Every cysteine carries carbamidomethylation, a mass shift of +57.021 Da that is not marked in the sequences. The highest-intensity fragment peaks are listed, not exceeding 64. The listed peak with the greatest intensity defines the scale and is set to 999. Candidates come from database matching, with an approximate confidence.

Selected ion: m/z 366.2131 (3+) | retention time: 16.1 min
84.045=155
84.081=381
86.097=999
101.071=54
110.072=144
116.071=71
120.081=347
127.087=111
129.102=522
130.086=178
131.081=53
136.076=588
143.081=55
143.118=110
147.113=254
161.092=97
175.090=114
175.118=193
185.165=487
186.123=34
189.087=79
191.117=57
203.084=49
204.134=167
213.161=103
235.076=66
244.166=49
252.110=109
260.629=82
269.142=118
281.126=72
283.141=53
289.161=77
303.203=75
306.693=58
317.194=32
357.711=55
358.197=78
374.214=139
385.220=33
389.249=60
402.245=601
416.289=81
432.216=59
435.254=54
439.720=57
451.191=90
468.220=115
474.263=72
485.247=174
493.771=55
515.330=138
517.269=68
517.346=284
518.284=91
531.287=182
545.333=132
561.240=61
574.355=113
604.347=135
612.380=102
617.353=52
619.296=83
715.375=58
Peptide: KNNQPLLNR (high, 99%)
Mods: none
Theoretical neutral mass: 1095.6149 Da
Mass error: +2.3 ppm
Precursor neutral mass: 1095.617 Da
Peak assignments: 175.12 is y1 +R | 289.16 is y2 +N | 402.25 is y3 +L | 515.33 is y4 +L | 612.38 is y5 +P | 306.69 is y5++ | 485.25 is b4 | 385.22 is y3-NH3 | 468.22 is b4-NH3 | 283.14 is b5-NH3++ | 84.05 is immonium Q-NH3 | 84.08 is immonium K-NH3 | 86.10 is immonium L/I | 101.07 is immonium Q

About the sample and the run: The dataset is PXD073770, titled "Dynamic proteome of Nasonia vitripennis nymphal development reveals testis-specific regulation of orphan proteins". Organism(s): Nasonia vitripennis. The proteins underwent trypsin digestion. Instrument used: Q Exactive HF.